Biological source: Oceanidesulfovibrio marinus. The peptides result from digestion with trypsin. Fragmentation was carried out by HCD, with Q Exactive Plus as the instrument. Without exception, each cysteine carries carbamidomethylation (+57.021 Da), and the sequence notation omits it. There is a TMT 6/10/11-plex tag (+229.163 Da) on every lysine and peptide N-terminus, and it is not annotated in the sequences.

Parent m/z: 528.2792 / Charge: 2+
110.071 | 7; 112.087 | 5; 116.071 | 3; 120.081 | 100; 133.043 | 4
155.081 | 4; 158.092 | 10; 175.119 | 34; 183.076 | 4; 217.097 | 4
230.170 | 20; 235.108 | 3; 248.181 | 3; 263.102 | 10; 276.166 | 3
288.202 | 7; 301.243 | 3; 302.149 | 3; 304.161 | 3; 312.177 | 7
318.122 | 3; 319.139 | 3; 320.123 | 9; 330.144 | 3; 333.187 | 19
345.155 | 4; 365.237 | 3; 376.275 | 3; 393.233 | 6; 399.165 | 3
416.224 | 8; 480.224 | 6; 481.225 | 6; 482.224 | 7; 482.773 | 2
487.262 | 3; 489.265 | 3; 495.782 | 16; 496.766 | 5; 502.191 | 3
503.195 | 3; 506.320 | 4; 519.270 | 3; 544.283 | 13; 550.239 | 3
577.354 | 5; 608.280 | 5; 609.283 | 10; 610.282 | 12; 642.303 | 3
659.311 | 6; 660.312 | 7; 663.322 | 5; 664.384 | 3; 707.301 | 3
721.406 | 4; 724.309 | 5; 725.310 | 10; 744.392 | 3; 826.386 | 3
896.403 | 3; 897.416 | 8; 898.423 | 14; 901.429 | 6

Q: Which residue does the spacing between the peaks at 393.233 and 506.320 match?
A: The spacing comes out at 113.087. That corresponds to leucine or isoleucine (L/I), residue mass 113.084.

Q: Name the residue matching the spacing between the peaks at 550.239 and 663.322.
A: Here the gap is 113.083, a match for leucine or isoleucine (L/I) with its residue mass of 113.084.

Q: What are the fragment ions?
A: 112.087 (R-NH3 immonium), 133.043 (C(cam) immonium), 158.092 (y1-NH3), 175.119 (y1), 230.170 (cleaved tag), 318.122 (y2-NH3), 365.237 (a1), 393.233 (b1), 506.320 (b2), 519.270 (prec-H2O^2), 550.239 (y5), 577.354 (b3), 663.322 (y6), 664.384 (b4), 721.406 (b5)

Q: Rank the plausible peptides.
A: YIASGCR (confidence 99%)

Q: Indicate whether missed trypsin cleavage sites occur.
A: No.

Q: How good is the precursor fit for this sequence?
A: Expected m/z 528.2789; deviation +0.6 ppm.